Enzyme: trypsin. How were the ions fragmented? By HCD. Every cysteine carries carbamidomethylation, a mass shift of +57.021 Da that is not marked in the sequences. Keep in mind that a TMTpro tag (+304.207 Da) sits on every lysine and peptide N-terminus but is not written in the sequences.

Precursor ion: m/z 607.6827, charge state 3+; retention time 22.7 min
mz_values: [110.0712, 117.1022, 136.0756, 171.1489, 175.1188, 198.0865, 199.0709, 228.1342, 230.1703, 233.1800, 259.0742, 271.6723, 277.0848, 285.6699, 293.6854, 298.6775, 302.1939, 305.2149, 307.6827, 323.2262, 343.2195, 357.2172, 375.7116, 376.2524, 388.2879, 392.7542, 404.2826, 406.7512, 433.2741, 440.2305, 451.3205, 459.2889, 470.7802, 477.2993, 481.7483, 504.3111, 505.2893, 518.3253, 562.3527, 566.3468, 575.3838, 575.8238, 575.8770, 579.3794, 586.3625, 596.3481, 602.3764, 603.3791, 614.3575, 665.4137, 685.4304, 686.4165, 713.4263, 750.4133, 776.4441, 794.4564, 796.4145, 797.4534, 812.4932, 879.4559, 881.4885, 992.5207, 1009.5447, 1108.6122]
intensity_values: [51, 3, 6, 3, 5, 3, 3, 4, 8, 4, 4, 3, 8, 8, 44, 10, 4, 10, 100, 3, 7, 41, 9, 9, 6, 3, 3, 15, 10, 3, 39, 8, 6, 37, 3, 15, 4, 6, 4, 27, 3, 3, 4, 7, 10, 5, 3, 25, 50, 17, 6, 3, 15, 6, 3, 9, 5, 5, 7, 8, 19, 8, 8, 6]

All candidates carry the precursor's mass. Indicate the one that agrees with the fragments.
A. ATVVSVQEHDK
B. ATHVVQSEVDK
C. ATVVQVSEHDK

Answer: B
The b and y ion matches total 4 for A, 16 for B and 4 for C.

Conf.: confident
Fragment ions:
Imm-H 110.0712
internal VQ 228.1342
b3-H2O²⁺ 298.6775
tag ion 305.2149
b3²⁺ 307.6827
b4²⁺ 357.2172
b1 376.2524
b5²⁺ 406.7512
y1 451.3205
b2-H2O 459.2889
b6²⁺ 470.7802
b2 477.2993
b7-H2O²⁺ 505.2893
y2 566.3468
a3 586.3625
b3-H2O 596.3481
b3 614.3575
y3 665.4137
a4 685.4304
b4 713.4263
y4-H2O 776.4441
y4 794.4564
b5 812.4932
y5 881.4885
y6-NH3 992.5207
y6 1009.5447
y7 1108.6122